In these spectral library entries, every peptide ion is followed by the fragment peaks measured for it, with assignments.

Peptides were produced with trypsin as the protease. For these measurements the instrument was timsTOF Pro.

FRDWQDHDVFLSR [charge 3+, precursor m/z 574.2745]
* 229.128 : 52
* 245.125 : 56 (y2-NH3)
* 262.163 : 52
* 287.146 : 48 (b2-NH3)
* 317.153 : 56
* 375.236 : 95 (y3)
* 402.184 : 64 (b3-NH3)
* 409.212 : 47
* 419.204 : 286 (b3)
* 425.762 : 59
* 435.571 : 87
* 436.522 : 59
* 437.159 : 59
* 437.227 : 126 (y7(2+))
* 456.645 : 48
* 460.166 : 70
* 463.693 : 48
* 470.711 : 118
* 471.206 : 135
* 479.148 : 49
* 479.217 : 65
* 490.625 : 66
* 493.213 : 77 (b7(2+))
* 494.756 : 73 (y8(2+))
* 501.721 : 58
* 506.226 : 96
* 514.738 : 70
* 515.472 : 56
* 522.299 : 376 (y4)
* 527.731 : 61
* 528.102 : 54
* 536.726 : 128
* 542.216 : 168 (b8-NH3(2+))
* 543.720 : 67
* 568.268 : 52 (p-H2O(3+))
* 577.760 : 51
* 584.742 : 48
* 586.266 : 120
* 600.260 : 118 (b9(2+))
* 605.282 : 72 (b4)
* 621.369 : 541 (y5)
* 661.818 : 66
* 674.304 : 53
* 682.747 : 84
* 695.365 : 61
* 721.399 : 52
* 733.335 : 212 (b5)
* 736.400 : 567 (y6)
* 737.416 : 55
* 770.811 : 59
* 777.384 : 57
* 778.867 : 73 (y12-NH3(2+))
* 779.368 : 98 (y12-NH3(2+)+i)
* 797.287 : 135
* 797.388 : 52
* 831.341 : 63 (b6-NH3)
* 833.068 : 60
* 848.369 : 546 (b6)
* 857.443 : 58
* 873.459 : 135 (y7)
* 940.468 : 48
* 1100.451 : 418 (b8)
* 1703.803 : 358
* 1720.814 : 1000 (p)
Match confidence: confident, 99%

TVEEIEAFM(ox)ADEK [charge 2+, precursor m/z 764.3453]
* 270.177 : 71
* 275.168 : 60
* 330.160 : 97 (b3)
* 338.179 : 74
* 345.222 : 70
* 358.158 : 65 (internal VEE)
* 384.265 : 81
* 399.220 : 62
* 459.209 : 202 (b4)
* 462.216 : 94 (y4)
* 463.222 : 113
* 484.311 : 59
* 501.223 : 103
* 501.262 : 67
* 509.225 : 91
* 510.239 : 98
* 600.287 : 58
* 606.229 : 60
* 609.254 : 162 (y5)
* 620.304 : 88
* 641.279 : 60
* 654.840 : 55
* 655.825 : 87
* 658.306 : 55
* 675.805 : 56
* 678.817 : 63
* 700.326 : 195
* 726.382 : 65
* 749.351 : 119
* 755.329 : 113 (p-H2O(2+))
* 758.331 : 68
* 827.355 : 583 (y7)
* 830.358 : 67
* 877.414 : 108
* 939.390 : 78 (y8-NH3)
* 956.400 : 505 (y8)
* 976.439 : 59
* 1005.478 : 76
* 1015.427 : 351
* 1069.484 : 380 (y9)
* 1073.535 : 399
* 1074.555 : 153
* 1142.569 : 158
* 1144.472 : 181
* 1160.558 : 101
* 1160.569 : 321
* 1198.529 : 268 (y10)
* 1257.618 : 1000
* 1298.532 : 180
* 1310.582 : 143
* 1312.555 : 97
* 1328.568 : 245
* 1328.648 : 500
* 1366.601 : 79
* 1413.593 : 192
* 1424.646 : 91
* 1463.665 : 189
* 1480.537 : 99
* 1510.626 : 284
* 1510.747 : 219
* 1527.674 : 792 (p)
* 1528.581 : 171
* 1528.772 : 286
* 1529.738 : 324
Match confidence: confident, 99%

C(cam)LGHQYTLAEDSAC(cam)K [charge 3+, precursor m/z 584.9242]
* 244.116 : 92
* 246.123 : 325 (a2)
* 307.143 : 257 (y2)
* 360.190 : 138
* 366.169 : 96
* 378.182 : 131 (y3)
* 392.384 : 86
* 395.201 : 93
* 404.913 : 123
* 406.181 : 92
* 420.168 : 87
* 426.157 : 109
* 438.207 : 86 (y8-H2O(2+))
* 457.182 : 78
* 458.210 : 82
* 465.214 : 151 (y4)
* 468.201 : 367 (b4)
* 469.725 : 157
* 487.732 : 110
* 504.503 : 103
* 522.226 : 92
* 523.285 : 123
* 523.946 : 82
* 524.229 : 138
* 552.230 : 128
* 562.220 : 112 (y5-H2O)
* 568.272 : 79
* 579.234 : 700 (b5-NH3)
* 580.742 : 86
* 588.252 : 86
* 592.755 : 103
* 596.261 : 300 (b5)
* 616.315 : 82
* 617.348 : 140
* 650.294 : 81
* 650.831 : 112
* 652.286 : 92
* 691.269 : 229 (y6-H2O)
* 696.367 : 93
* 699.337 : 79
* 700.350 : 112
* 709.277 : 236 (y6)
* 711.270 : 93
* 727.388 : 82
* 736.399 : 106
* 740.350 : 79
* 746.280 : 84
* 752.836 : 90
* 759.309 : 95 (b6)
* 763.300 : 87 (y7-NH3)
* 770.332 : 110
* 780.315 : 1000 (y7)
* 784.417 : 86
* 785.429 : 114
* 796.350 : 98
* 814.438 : 129
* 842.355 : 115 (b7-H2O)
* 843.348 : 98 (b7-NH3)
* 860.366 : 269 (b7)
* 861.407 : 84
* 894.396 : 128
* 905.395 : 87
* 954.384 : 87
* 973.450 : 515 (b8)
Match confidence: confident, 99%

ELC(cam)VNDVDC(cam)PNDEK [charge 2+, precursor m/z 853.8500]
* 215.088 : 53
* 232.111 : 70
* 340.167 : 46
* 357.160 : 70
* 375.130 : 77 (internal VDC(cam))
* 383.169 : 46
* 383.225 : 78
* 385.155 : 455 (b3-H2O)
* 391.181 : 74 (y3)
* 403.163 : 489 (b3)
* 456.165 : 73
* 456.223 : 47
* 474.231 : 68
* 484.224 : 59 (b4-H2O)
* 502.231 : 141 (b4)
* 551.724 : 57
* 553.249 : 46
* 571.252 : 65
* 590.284 : 58
* 591.754 : 78
* 598.258 : 49 (b5-H2O)
* 602.274 : 690 (y5)
* 603.239 : 68 (y10(2+))
* 616.270 : 59 (b5)
* 635.748 : 57
* 644.776 : 44
* 653.273 : 58
* 685.782 : 64
* 692.304 : 57
* 703.259 : 58
* 713.283 : 421 (b6-H2O)
* 713.315 : 63
* 731.298 : 154 (b6)
* 732.351 : 59
* 738.296 : 54
* 745.268 : 45
* 762.305 : 427 (y6)
* 763.320 : 53
* 775.794 : 67
* 788.323 : 48
* 789.293 : 46
* 790.339 : 43
* 802.375 : 97
* 812.363 : 105 (b7-H2O)
* 823.761 : 46
* 831.378 : 44
* 836.843 : 57
* 837.384 : 68
* 846.344 : 70
* 861.302 : 46
* 877.334 : 907 (y7)
* 877.363 : 73
* 886.232 : 44
* 887.303 : 46
* 976.399 : 319 (y8)
* 1091.423 : 126 (y9)
* 1105.428 : 164 (b9)
* 1153.531 : 46
* 1205.473 : 812 (y10)
* 1205.509 : 58
* 1304.538 : 316 (y11)
* 1446.543 : 192 (y12-H2O)
* 1464.567 : 470 (y12)
* 1706.699 : 1000 (p)
Match confidence: confident, 99%